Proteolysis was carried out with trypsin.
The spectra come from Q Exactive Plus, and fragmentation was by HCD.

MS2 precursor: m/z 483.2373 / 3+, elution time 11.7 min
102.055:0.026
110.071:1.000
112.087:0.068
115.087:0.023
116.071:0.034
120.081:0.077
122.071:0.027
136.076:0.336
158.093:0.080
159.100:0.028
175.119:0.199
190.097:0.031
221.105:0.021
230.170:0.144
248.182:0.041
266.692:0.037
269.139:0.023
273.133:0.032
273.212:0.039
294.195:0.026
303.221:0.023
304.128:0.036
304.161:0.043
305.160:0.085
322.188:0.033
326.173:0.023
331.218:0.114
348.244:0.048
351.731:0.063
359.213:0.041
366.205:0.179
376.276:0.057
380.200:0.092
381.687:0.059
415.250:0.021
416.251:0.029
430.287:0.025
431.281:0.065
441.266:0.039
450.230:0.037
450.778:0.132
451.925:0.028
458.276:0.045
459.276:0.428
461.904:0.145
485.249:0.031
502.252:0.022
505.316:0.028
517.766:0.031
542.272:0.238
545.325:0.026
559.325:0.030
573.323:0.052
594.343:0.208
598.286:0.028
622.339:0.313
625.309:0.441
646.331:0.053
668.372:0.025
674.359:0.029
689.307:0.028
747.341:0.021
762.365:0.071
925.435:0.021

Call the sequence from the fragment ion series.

The uncharged mass of the precursor at m/z 483.2373 (3+) is 1446.690 Da.

y ions, from the C-terminus, starting at water plus a proton (19.018):
y1 175.119: +156.101 = R
y2 322.188: +147.069 = F
y3 485.249: +163.061 = Y
y4 542.272: +57.023 = G
y5 689.307: +147.035 = M(+15.99)
Mass difference, last y ion to MH+: 758.39 = an unresolved gap

With a proton (1.007) as the starting point, the b ladder from the N-terminus reads:
b1 331.218: +330.211 = T with the terminal +229.16
b2 459.276: +128.058 = Q
b3 622.339: +163.063 = Y

From b 622.339, y 689.307 and the neutral mass: 137.06 = H

This spectrum was matched to [TMT6plex]-TQYHM[Oxidation]GYFR, which has a computed mass of 1446.692 Da.

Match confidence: 99%
Ion assignments: 175.12 is y1 +R; 322.19 is y2 +F; 485.25 is y3 +Y; 542.27 is y4 +G; 689.31 is y5 +M[Oxidation]; 331.22 is b1 +[TMT6plex]-T; 459.28 is b2 +Q; 622.34 is b3 +Y; 380.20 is b4^2+ +H; 158.09 is y1-NH3; 305.16 is y2-NH3; 625.31 is y5-CH4SO; 762.37 is y6-CH4SO; 925.44 is y7-CH4SO; 441.27 is b2-H2O; 303.22 is a1; 431.28 is a2; 594.34 is a3; 461.90 is precursor-CH4SO^3+; 110.07 is imm H; 112.09 is imm R-NH3; 120.08 is imm F; 136.08 is imm Y; 230.17 is whole tag